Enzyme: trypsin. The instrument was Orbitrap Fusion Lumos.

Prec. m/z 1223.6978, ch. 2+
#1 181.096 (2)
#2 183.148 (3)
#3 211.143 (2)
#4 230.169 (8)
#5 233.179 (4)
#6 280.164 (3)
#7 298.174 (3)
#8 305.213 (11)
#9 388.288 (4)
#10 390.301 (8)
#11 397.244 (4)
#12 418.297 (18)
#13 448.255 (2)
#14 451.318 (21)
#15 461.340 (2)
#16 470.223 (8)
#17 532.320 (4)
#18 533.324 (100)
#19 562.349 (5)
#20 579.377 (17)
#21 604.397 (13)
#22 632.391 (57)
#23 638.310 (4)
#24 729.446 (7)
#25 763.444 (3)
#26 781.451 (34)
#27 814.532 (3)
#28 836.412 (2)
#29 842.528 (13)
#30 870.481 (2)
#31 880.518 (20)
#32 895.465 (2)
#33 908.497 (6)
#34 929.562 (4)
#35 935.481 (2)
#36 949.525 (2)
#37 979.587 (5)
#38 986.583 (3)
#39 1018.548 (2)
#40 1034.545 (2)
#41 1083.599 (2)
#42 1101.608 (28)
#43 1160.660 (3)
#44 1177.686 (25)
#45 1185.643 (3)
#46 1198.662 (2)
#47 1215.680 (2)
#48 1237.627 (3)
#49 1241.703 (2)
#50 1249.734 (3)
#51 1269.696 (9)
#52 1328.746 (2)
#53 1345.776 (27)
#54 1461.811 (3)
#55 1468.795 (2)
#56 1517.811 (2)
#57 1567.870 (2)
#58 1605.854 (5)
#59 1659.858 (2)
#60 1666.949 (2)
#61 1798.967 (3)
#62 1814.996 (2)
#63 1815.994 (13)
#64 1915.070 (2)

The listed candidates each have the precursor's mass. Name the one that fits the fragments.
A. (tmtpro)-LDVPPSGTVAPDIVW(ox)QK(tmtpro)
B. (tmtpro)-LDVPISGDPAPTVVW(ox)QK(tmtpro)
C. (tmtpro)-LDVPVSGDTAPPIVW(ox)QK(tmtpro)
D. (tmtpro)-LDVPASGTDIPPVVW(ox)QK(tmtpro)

Answer: B ((tmtpro)-LDVPISGDPAPTVVW(ox)QK(tmtpro)).

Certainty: good
Annotated peaks: {"y1": 451.318, "y2": 579.377, "y3": 781.451, "y4": 880.518, "y5": 979.587, "y7": 1177.686, "y9": 1345.776, "y11": 1517.811, "y14": 1814.996, "b1": 418.297, "b2": 533.324, "b3": 632.391, "b4": 729.446, "b5": 842.528, "b6": 929.562, "b7": 986.583, "b8": 1101.608, "b9": 1198.662, "b10": 1269.696, "y2-NH3": 562.349, "y3-H2O": 763.444, "y7-NH3": 1160.660, "y9-NH3": 1328.746, "b8-H2O": 1083.599, "a1": 390.301, "a3": 604.397, "a5": 814.532, "a10": 1241.703, "int(PI-CO)": 183.148, "int(PI)": 211.143, "int(PIS-H2O)": 280.164, "int(PIS)": 298.174, "int(VPIS)": 397.244, "int(PISGD)": 470.223, "tag ion": 305.213}